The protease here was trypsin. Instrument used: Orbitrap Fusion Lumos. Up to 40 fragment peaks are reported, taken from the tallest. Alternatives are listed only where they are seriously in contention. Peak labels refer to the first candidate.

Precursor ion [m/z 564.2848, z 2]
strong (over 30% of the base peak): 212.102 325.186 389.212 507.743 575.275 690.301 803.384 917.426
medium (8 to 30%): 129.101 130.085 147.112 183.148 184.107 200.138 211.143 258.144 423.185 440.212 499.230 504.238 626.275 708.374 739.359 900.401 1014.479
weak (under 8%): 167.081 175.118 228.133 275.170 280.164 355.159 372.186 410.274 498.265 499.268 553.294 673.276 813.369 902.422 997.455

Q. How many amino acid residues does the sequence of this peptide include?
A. 10 residues long.

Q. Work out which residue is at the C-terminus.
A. That is lysine (K).

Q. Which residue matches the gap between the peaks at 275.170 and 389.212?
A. A difference of 114.042 is observed; it matches asparagine (N), residue mass 114.043.

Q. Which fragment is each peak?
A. 129.101 (y1-H2O); 130.085 (y1-NH3); 147.112 (y1); 183.148 (a2); 184.107 (internal PN-CO); 200.138 (internal NL-CO); 211.143 (b2); 212.102 (internal PN); 228.133 (internal NL); 258.144 (y2-NH3); 275.170 (y2); 325.186 (b3); 372.186 (y3-NH3); 389.212 (y3); 440.212 (internal PNLD); 499.230 (y9-NH3^2); 504.238 (y4); 507.743 (y9^2); 553.294 (b5); 575.275 (y5); 626.275 (internal PNLDAD); 673.276 (y6-NH3); 690.301 (y6); 739.359 (b7); 803.384 (y7); 900.401 (y8-NH3); 917.426 (y8); 997.455 (y9-NH3); 1014.479 (y9)

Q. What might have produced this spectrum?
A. LPNLDADNQK (prob. 99%)

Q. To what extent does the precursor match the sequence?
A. Calculated m/z: 564.2882; error: -6.0 ppm.

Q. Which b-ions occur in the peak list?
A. b2, b3, b5 and b7.

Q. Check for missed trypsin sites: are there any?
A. No site was missed.

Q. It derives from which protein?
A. DegT/DnrJ/EryC1/StrS aminotransferase (Fjoh_2237, A5FHR1), residues 247 to 256.